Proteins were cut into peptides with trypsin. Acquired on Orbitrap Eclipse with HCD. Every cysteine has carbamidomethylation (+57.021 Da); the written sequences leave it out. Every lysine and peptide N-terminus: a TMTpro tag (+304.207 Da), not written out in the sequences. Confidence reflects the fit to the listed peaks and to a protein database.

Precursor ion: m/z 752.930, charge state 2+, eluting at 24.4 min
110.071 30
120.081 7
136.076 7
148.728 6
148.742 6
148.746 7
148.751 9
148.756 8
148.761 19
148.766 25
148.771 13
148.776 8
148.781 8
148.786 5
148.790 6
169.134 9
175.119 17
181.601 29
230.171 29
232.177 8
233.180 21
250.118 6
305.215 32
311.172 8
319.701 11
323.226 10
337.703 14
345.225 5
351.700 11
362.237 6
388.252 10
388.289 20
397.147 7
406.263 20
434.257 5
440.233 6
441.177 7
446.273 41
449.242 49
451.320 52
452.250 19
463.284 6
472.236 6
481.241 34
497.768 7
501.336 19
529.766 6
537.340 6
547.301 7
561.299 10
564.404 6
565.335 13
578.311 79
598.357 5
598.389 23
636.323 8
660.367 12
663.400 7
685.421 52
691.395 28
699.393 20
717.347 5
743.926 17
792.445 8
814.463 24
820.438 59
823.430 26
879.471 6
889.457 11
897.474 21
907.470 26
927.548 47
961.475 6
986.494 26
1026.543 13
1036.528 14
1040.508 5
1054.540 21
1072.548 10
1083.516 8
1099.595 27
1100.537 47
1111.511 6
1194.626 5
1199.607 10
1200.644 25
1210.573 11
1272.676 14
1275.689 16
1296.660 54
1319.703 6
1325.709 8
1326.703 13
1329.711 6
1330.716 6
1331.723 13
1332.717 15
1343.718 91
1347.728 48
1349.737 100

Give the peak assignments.
451.320 y1; 598.389 y2; 685.421 y3; 814.463 y4; 927.548 y5; 1099.595 y7; 406.263 b1; 463.284 b2; 578.311 b3; 691.395 b4; 820.438 b5; 907.470 b6; 1054.540 b7; 889.457 b6-H2O; 1036.528 b7-H2O; 663.400 a4; 792.445 a5; 879.471 a6; 1026.543 a7; 743.926 parent-H2O^2; 120.081 immonium F; 305.215 whole tag

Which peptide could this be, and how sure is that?
TGDLESFK
Match confidence: 0.99
Not ruled out: n/a

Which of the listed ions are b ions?
b1, b2, b3, b4, b5, b6 and b7.

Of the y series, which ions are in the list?
y1, y2, y3, y4, y5 and y7.

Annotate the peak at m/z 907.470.
m/z: 907.470 | Ion: b6 | Description: the first 6 residues (TGDLES), charge 1+